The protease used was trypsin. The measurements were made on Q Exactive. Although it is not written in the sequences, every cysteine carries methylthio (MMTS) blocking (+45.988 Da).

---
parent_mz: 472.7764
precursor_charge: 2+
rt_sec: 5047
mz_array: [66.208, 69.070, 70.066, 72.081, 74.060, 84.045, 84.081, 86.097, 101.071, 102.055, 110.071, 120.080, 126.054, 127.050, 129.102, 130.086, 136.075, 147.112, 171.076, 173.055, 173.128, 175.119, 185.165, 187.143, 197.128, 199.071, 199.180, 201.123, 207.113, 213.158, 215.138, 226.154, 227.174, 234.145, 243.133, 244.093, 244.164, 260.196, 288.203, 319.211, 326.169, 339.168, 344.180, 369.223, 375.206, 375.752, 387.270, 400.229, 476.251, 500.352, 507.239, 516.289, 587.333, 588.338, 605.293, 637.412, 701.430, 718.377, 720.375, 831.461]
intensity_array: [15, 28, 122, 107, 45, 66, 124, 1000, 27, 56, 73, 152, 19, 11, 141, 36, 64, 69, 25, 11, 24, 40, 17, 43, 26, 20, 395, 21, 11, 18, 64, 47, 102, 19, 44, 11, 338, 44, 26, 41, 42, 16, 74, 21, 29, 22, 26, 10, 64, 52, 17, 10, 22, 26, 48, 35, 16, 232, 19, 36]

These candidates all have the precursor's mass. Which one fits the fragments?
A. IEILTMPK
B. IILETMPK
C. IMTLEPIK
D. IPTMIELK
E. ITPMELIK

IILETMPK, option B.

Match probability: 99%
Peaks accounted for: 70.066 is immonium P; 74.060 is immonium T; 84.045 is immonium E-H2O; 84.081 is immonium K-NH3; 86.097 is immonium L/I; 102.055 is immonium E; 129.102 is y1-H2O; 130.086 is y1-NH3; 147.112 is y1; 199.180 is a2; 215.138 is int(LE-CO); 226.154 is y2-H2O; 227.174 is b2; 243.133 is int(LE); 244.164 is y2; 326.169 is int(LET-H2O); 344.180 is int(LET); 375.206 is y3; 476.251 is y4; 605.293 is y5; 718.377 is y6; 831.461 is y7